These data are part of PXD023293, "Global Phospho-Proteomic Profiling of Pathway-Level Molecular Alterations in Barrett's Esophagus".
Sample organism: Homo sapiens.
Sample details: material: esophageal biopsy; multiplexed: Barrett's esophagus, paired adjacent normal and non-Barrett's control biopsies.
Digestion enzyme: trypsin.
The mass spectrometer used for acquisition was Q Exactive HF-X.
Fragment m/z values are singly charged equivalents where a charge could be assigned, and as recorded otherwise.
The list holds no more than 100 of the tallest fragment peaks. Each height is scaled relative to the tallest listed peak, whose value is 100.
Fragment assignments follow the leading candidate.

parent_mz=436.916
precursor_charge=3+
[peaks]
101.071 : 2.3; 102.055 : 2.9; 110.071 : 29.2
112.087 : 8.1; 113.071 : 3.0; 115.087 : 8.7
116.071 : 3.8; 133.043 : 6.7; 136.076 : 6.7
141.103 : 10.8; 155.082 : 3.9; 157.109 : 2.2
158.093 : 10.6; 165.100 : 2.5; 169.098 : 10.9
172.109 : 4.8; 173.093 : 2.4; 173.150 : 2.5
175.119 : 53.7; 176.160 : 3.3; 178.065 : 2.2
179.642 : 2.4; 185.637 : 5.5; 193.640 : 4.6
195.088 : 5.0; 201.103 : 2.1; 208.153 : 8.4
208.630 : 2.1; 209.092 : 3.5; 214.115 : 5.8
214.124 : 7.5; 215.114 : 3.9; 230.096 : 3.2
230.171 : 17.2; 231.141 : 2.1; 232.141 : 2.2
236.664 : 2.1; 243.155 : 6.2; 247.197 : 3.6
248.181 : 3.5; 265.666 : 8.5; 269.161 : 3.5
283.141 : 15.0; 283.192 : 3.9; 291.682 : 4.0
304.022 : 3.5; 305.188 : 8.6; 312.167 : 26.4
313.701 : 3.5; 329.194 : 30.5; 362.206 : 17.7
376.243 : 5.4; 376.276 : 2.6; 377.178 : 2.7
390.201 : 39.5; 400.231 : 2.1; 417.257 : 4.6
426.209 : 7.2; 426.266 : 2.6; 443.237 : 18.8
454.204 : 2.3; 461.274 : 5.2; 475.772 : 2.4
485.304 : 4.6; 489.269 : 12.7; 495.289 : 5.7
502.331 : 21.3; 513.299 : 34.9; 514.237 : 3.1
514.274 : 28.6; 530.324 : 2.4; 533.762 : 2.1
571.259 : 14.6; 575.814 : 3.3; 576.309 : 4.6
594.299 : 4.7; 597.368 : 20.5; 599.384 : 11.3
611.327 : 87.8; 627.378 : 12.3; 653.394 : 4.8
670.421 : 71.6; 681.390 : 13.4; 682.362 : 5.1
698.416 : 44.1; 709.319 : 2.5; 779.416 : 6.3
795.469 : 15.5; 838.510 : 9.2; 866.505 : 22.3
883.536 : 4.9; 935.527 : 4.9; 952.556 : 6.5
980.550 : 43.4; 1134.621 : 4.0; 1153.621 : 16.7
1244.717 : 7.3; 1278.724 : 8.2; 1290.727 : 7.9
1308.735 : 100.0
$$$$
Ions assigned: 175.119 = y1 | 232.141 = y2 | 329.194 = y3 | 165.100 = y3++ | 443.237 = y4 | 514.274 = y5 | 611.327 = y6 | 682.362 = y7 | 779.416 = y8 | 193.640 = b1++ | 530.324 = b3 | 265.666 = b3++ | 627.378 = b4 | 698.416 = b5 | 795.469 = b6 | 866.505 = b7 | 980.550 = b8 | 1134.621 = b10 | 157.109 = y1-H2O | 158.093 = y1-NH3 | 215.114 = y2-NH3 | 312.167 = y3-NH3 | 426.209 = y4-NH3 | 594.299 = y6-NH3 | 426.266 = b2-NH3 | 513.299 = b3-NH3 | 305.188 = b4-H2O++ | 681.390 = b5-NH3 | 502.331 = a3 | 599.384 = a4 | 670.421 = a5 | 838.510 = a7 | 952.556 = a8 | 1308.735 = parent | 141.103 = int. PA-CO | 155.082 = int. PG | 169.098 = int. PA | 283.141 = int. PAN | 112.087 = imm. R-NH3 | 230.171 = tag ion
Top hit: (tmt)-RGSPAPANPGR
Confidence: 0.99
Also possible: nothing close
Modified residues: a TMT 6/10/11-plex tag on the N-terminus | Formula: C52[13C]4H94N19[15N]O16 | Monoisotopic mass: 1307.7261 Da | Share of listed intensity explained: 68% | Protein: Ribosomal protein S6 kinase alpha-4 (RPS6KA4, O75676) | Position in protein: 743-753 | Neutral mass: 1307.726 Da